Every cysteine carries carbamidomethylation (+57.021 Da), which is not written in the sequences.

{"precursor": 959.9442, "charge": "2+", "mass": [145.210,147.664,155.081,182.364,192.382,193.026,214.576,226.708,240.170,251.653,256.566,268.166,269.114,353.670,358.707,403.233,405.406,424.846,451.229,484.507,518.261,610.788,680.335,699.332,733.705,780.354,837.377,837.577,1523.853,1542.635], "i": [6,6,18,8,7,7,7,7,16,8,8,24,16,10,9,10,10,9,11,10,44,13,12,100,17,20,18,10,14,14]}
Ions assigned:
m/z 269.114: y2
m/z 699.332: y6
m/z 780.354: b9
m/z 837.377: b10
m/z 268.166: int. PGL
m/z 451.229: int. PGPAAG
m/z 518.261: int. PGLYS
Call: EEAGPGPAAGPGTQPGLYSY
Confidence: 60%
Competing matches: none in contention
Precursor neutral mass: 1917.874 Da

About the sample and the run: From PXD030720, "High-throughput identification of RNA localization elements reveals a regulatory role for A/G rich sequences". The sample was prepared from Mus musculus. Sample details: material: RNA pull-down eluate from differentiated neuronal cell lysate; extract: desthiobiotinylated RNA affinity purification. Proteins were proteolysed with trypsin. The spectra were recorded on Q Exactive HF. The peak lists were processed by MaxQuant, which moves fragments of known charge to their 1+ m/z.